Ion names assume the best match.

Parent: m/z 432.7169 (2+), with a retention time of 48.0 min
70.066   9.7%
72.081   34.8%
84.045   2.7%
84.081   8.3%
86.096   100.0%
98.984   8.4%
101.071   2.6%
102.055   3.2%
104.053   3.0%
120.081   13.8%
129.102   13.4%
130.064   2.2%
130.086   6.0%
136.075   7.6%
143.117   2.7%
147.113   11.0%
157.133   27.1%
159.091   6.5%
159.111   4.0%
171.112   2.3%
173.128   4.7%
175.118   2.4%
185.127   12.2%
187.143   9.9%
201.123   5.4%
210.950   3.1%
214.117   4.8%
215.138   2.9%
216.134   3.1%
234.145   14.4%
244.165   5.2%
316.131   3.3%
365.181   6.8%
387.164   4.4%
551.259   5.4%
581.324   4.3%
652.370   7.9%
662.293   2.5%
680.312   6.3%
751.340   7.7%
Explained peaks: Imm-L/I = 86.10; a2 = 157.13; y2 = 234.15; y1-H2O = 129.10; b2 = 185.13; y1 = 147.11; Imm-K-NH3 = 84.08; y6 = 751.34; y3 = 365.18; Imm-W = 159.09; y5 = 680.31; y1-NH3 = 130.09; y4 = 551.26; internal AEW = 387.16; Imm-E = 102.06; y2-H2O = 216.13; Imm-M = 104.05; Imm-E-H2O = 84.05; y5-H2O = 662.29
Possible identities:
  LAEWMSK	99%
Formula: C39H61N9O11S; Theoretical neutral mass: 863.4211 Da; Error: -2.2 ppm; Cleavages seen: 6 of 6; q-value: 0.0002

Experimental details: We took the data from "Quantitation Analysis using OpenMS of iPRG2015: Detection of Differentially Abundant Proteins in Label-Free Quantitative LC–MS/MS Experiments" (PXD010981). Taxonomy: Saccharomyces cerevisiae. Conditions of this sample: strain: S288c (ATCC 204508); material: tryptic digest of whole cells with spiked-in protein digests; spike-in mixture: sample 1. The digesting enzyme was trypsin. Instrument = Q Exactive; fragmentation = HCD.